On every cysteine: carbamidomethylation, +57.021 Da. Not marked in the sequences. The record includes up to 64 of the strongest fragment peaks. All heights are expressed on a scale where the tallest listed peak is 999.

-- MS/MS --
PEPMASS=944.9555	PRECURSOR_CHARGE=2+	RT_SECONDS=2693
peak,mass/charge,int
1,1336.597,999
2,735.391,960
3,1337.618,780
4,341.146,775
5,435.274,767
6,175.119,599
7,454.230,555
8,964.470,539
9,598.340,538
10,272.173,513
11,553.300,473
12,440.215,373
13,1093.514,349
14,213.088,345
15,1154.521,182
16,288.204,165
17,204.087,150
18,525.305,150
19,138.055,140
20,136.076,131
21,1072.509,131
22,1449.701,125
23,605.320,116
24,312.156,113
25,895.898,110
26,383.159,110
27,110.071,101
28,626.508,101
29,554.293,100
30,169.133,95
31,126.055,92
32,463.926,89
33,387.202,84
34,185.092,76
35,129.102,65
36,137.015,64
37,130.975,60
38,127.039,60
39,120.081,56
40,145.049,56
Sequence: VPDQLGWENDHYFLR, confident, 99%
Error: +3.2 ppm
Explained intensity: 75%
Bonds covered: 10 of 14
Source protein: Biotinidase (BTD, P43251)
Location: 508-522
Protein's organism: Homo sapiens
Precursor neutral mass: 1887.896 Da
Order not shown by the fragments: V1-D3, G6-W7, N9-D10
Interpreted peaks: 1336.60 is y10, 735.39 is y5, 341.15 is internal PDQ, 435.27 is y3, 175.12 is y1, 454.23 is internal PDQL, 964.47 is y7, 598.34 is y4, 553.30 is b5, 440.22 is b4, 1093.51 is y8, 213.09 is internal PD, 1154.52 is b10, 288.20 is y2, 525.31 is a5, 136.08 is immonium Y, 1449.70 is y11, 312.16 is b3, 110.07 is immonium H, 169.13 is a2, 185.09 is internal PD-CO, 120.08 is immonium F

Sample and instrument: The material is from Homo sapiens. Fragmentation was done with HCD.